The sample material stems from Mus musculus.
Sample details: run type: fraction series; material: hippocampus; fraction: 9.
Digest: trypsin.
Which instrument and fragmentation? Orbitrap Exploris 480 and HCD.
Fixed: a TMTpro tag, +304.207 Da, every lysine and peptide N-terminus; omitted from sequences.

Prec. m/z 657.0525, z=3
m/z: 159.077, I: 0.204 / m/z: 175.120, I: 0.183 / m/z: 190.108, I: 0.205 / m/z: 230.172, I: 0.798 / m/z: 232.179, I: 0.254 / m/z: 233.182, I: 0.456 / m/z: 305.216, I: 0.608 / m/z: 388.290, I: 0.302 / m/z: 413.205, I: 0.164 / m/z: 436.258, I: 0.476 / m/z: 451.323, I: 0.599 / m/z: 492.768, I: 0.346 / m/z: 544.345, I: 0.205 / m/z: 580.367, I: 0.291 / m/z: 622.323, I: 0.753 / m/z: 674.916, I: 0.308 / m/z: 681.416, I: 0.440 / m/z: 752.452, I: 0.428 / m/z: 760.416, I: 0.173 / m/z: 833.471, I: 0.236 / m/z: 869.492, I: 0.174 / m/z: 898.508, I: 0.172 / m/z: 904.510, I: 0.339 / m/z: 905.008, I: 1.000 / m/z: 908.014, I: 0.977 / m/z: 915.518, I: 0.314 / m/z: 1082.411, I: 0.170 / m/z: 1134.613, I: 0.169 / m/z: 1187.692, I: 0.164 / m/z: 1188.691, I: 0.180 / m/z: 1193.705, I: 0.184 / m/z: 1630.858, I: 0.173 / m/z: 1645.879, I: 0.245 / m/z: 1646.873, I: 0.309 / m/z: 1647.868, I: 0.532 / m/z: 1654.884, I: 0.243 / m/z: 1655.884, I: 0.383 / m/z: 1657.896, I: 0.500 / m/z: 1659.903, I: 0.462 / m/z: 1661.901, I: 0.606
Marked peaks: 305.22 (tag ion) | 436.26 (b1) | 451.32 (y1) | 580.37 (y2) | 622.32 (b3) | 681.42 (y3) | 752.45 (y4) | 915.52 (y5)
First choice: MADKYATEK
How sure: 99%
Modified residues: only the fixed ones; Monoisotopic mass: 1968.1172 Da; Mass error: +9.4 ppm; Intensity explained: 27%; Source protein: MAP7 domain-containing protein 2 (Map7d2, A2AG50); Species: Mus musculus; Neutral mass: 1968.136 Da; Stretches of unproven order: A2-D3